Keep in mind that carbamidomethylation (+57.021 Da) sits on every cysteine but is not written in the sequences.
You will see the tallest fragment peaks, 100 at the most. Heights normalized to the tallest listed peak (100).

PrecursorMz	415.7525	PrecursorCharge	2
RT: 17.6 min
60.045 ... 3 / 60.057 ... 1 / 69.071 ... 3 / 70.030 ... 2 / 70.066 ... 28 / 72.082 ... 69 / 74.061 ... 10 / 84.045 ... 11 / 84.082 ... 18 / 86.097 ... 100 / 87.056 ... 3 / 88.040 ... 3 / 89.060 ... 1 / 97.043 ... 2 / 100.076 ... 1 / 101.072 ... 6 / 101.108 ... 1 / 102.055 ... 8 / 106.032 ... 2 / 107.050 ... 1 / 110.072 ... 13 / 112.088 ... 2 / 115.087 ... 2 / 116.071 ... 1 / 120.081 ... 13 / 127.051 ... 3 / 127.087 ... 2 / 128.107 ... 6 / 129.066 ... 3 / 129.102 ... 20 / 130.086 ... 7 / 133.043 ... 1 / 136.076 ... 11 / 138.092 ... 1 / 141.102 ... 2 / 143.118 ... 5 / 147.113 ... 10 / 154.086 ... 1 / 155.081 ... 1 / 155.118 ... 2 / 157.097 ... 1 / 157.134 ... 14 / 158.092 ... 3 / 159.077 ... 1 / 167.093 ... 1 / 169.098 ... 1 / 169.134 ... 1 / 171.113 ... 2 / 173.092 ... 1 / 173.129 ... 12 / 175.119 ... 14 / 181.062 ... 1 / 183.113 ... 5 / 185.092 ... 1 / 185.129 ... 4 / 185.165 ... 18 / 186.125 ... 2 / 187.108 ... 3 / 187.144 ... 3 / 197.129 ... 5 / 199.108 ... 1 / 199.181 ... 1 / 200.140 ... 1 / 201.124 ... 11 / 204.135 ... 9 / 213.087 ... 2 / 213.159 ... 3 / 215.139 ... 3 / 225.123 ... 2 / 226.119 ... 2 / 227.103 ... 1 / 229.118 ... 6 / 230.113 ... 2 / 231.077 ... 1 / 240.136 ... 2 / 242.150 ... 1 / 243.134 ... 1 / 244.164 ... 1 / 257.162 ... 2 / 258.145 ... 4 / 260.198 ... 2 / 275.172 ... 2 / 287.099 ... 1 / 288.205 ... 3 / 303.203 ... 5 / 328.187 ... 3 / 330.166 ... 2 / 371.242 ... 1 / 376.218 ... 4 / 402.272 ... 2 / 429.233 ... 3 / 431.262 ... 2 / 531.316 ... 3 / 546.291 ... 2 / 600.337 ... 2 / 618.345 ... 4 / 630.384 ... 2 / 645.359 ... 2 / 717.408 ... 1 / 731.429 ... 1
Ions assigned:
- y1, 147.113
- y2, 204.135
- y3, 303.203
- y4, 402.272
- y5, 531.316
- y6, 630.384
- y7, 731.429
- b2, 201.124
- b4, 429.233
- y1-H2O, 129.102
- y1-NH3, 130.086
- y2-H2O, 186.125
- y2-NH3, 187.108
- b2-H2O, 183.113
- a2, 173.129
- int. VEV, 328.187
- int. TVE, 330.166
- imm(V), 72.082
- imm(T), 74.061
- imm(E-H2O), 84.045
- imm(K-NH3), 84.082
- imm(K), 101.108
- imm(E), 102.055
Best match: VTVEVVGK (confidence 0.99)
Modifications: none
Molecular formula: C37H67N9O12
Intensity explained: 38%
Bonds covered: 7 of 7
Neutral mass: 829.490 Da

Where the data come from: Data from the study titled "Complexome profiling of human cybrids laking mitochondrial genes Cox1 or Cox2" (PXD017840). The biological material was derived from Homo sapiens. Conditions of this sample: run type: fraction series; strain: 143B osteosarcoma-derived cybrid; genotype: lacking mitochondrial MT-CO2 (Cox2); extract: blue-native gel slice, in-gel tryptic digest; fraction: 30. For digestion, trypsin was used. Instrument and fragmentation method: Q Exactive, HCD.